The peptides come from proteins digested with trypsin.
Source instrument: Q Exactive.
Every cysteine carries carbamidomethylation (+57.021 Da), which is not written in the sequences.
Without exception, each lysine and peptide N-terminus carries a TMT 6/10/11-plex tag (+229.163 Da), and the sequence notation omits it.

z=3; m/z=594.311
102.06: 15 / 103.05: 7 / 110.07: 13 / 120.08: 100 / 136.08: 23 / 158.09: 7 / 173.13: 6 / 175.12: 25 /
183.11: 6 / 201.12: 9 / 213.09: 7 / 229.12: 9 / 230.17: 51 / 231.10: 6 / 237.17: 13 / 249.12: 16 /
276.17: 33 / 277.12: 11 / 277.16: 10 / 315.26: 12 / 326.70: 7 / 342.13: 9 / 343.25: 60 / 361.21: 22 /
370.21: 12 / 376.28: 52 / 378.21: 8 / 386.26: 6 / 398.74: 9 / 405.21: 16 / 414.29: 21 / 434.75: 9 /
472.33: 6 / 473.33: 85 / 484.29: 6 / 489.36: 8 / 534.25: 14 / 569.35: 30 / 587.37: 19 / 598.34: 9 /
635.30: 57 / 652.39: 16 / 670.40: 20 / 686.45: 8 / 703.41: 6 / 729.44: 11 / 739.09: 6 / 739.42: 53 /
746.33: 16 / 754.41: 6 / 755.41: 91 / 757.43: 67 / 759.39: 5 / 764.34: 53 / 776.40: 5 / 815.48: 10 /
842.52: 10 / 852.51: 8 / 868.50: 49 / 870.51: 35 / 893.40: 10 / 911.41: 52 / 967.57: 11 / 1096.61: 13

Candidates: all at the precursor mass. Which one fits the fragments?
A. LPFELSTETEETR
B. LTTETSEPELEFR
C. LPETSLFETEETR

LPETSLFETEETR, choice C.

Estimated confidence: 0.99
Matched peaks:
102.06 → immonium E
120.08 → immonium F
158.09 → y1-NH3+
173.13 → internal-SL-CO
175.12 → y1+
183.11 → internal-SL-H2O
201.12 → internal-SL
213.09 → internal-ET-H2O
230.17 → tag ion
231.10 → internal-ET
249.12 → internal-FE-CO
276.17 → y2+
277.12 → internal-FE
315.26 → a1+
343.25 → b1+
405.21 → y3+
534.25 → y4+
569.35 → b3+
635.30 → y5+
652.39 → b4-H2O+
670.40 → b4+
729.44 → a5+
739.42 → b5-H2O+
746.33 → y6-H2O+
757.43 → b5+
764.34 → y6+
842.52 → a6+
852.51 → b6-H2O+
870.51 → b6+
893.40 → y7-H2O+
911.41 → y7+